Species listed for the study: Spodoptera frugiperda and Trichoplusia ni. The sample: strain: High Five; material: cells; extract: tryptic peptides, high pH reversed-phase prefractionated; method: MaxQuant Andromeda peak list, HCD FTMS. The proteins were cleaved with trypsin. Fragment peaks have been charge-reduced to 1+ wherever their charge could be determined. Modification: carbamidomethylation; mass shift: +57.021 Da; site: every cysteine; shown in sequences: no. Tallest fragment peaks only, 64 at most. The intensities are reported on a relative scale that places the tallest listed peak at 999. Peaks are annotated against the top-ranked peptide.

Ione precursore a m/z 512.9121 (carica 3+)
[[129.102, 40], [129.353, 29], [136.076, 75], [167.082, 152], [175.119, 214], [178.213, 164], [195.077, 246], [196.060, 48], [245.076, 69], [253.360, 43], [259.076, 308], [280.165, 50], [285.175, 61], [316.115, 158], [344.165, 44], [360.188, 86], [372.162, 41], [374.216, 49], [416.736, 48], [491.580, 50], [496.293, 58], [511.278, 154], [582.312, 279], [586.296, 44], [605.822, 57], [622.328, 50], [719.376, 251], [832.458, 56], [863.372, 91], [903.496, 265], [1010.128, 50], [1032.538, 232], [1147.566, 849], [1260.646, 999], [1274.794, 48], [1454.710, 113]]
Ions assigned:
y1 175.12
int. DE 245.08
b2-H2O 259.08
int. DEA 316.12
y6++ 360.19
b3-H2O 372.16
y3 374.22
y7++ 416.74
parent-CH4SO+++ 491.58
y4 511.28
y5 582.31
y6 719.38
y7 832.46
y8 903.50
y9 1032.54
y10 1147.57
y11 1260.65
Candidates, best first:
1) EM[Oxidation]IDEALHAHAQR, probability 0.99
Modifications: oxidation on M2
Molecular formula: C63H101N21O22S
Calculated mass: 1535.7151 Da
Bond coverage: 10 of 12
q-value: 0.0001
Protein match: Enhancer of mRNA-decapping protein 4 isoform X1 (LOC113501101, A0A7E5WB31)
Position in protein: 961-973
Taxon: Trichoplusia ni
Neutral mass: 1535.714 Da
Order not shown by the fragments: E1-M2, A11-Q12